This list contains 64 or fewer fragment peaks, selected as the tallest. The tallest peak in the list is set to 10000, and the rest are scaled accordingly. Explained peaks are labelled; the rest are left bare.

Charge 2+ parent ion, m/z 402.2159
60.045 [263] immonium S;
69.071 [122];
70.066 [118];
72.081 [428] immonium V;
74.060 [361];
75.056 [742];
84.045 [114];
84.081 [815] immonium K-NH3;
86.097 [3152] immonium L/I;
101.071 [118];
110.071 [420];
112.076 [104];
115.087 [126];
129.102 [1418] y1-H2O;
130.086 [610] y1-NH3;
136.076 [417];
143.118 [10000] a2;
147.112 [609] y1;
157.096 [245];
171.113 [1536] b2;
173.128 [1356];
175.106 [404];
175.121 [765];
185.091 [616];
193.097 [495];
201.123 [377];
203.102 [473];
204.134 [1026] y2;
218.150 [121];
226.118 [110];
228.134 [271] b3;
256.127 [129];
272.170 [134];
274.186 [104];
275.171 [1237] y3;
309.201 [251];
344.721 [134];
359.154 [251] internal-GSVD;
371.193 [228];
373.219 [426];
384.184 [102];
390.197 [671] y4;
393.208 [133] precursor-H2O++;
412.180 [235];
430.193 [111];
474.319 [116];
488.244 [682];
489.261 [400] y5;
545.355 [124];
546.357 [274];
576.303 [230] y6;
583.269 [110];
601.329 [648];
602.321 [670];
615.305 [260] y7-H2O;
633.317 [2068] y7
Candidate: GIGSVDAGK, confident, 99%
Mods: none | Molecular formula: C33H58N10O13 | Precursor error: -1.5 ppm | Matched intensity: 68% | Bond coverage: 7 of 8 | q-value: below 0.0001 | Measured neutral mass: 802.417 Da | Residues the ladder does not order: G1-I2

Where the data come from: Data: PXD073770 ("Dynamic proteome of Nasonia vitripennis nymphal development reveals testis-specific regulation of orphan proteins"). Species: Nasonia vitripennis. The proteins underwent trypsin digestion. Instrument for these spectra: Q Exactive HF.